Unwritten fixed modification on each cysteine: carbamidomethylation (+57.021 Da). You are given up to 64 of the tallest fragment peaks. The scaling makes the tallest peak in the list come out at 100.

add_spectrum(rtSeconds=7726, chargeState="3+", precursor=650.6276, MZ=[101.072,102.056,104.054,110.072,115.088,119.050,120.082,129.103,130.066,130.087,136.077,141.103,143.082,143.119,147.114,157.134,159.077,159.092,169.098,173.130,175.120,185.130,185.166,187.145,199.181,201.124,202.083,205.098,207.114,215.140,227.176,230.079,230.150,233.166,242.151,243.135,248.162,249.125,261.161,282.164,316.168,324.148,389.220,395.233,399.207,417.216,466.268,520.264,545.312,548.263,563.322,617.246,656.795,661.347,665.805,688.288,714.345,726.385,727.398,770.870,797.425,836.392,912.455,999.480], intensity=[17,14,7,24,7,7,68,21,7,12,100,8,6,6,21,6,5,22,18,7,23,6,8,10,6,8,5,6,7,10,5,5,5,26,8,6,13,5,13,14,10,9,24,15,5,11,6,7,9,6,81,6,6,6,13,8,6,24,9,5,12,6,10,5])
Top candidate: FLQMSNDDSDAYPAFTK [confident]
Molecular formula: C86H124N20O30S
Monoisotopic mass: 1948.8513 Da
Precursor error: +5.0 ppm
Cleavages seen: 12 of 16
Protein: 2-oxoglutarate dehydrogenase-like, mitochondrial (OGDHL, Q9ULD0)
Position in protein: 785-801
Protein's organism: Homo sapiens
Precursor neutral mass: 1948.861 Da
Peak labels: imm(Q) at 101.072; imm(M) at 104.054; imm(F) at 120.082; y1-H2O at 129.103; y1-NH3 at 130.087; imm(Y) at 136.077; int PA-CO at 141.103; y1 at 147.114; int PA at 169.098; int SN at 202.083; int ND at 230.079; y2-H2O at 230.150; a2 at 233.166; int LQ at 242.151; y2 at 248.162; int FT at 249.125; b2 at 261.161; y5++ at 282.164; int PAF at 316.168; b3 at 389.220; y3 at 395.233; int PAFT at 417.216; y4 at 466.268; b4 at 520.264; y5-H2O at 545.312; y5 at 563.322; y6 at 726.385; y7 at 797.425; y8 at 912.455; y9 at 999.480

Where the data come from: The sample derives from Homo sapiens. The sample: method: Q Exactive, LC-MS/MS. Protease for the digest: trypsin. Peptide fragmentation: HCD.